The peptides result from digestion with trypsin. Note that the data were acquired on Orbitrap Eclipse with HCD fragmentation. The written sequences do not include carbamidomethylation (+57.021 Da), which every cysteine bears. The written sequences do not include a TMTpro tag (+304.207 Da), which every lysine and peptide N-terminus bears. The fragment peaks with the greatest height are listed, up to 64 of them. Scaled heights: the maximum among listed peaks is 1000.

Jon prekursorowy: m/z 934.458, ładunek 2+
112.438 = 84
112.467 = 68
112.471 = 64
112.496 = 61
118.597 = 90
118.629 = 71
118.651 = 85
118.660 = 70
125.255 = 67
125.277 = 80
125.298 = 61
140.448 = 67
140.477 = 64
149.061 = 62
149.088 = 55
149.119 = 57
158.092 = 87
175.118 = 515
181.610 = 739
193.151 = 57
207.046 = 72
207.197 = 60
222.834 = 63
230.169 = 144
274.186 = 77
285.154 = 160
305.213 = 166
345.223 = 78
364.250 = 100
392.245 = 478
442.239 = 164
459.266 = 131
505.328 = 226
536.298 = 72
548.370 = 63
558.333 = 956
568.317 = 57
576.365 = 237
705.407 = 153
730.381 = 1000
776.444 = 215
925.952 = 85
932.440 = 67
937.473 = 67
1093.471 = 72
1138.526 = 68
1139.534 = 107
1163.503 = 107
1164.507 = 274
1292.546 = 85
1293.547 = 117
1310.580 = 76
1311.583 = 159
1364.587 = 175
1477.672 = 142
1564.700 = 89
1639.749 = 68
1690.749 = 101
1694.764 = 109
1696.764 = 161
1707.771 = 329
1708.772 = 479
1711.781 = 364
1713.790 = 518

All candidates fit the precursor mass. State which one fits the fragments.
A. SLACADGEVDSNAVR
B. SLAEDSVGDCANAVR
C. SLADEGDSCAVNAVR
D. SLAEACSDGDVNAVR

Answer D: SLAEACSDGDVNAVR.

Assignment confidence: near certain
Identified fragments:
158.092,y1-NH3
175.118,y1
274.186,y2
285.154,internal-VNA
305.213,cleaved tag
345.223,y3
364.250,a1
392.245,b1
442.239,y4-NH3
459.266,y4
505.328,b2
548.370,a3
558.333,y5
576.365,b3
705.407,b4
730.381,y7
776.444,b5
925.952,parent-NH3(2+)
932.440,y9
1138.526,b8
1163.503,y11
1292.546,y12
1293.547,y12 M+1
1310.580,b10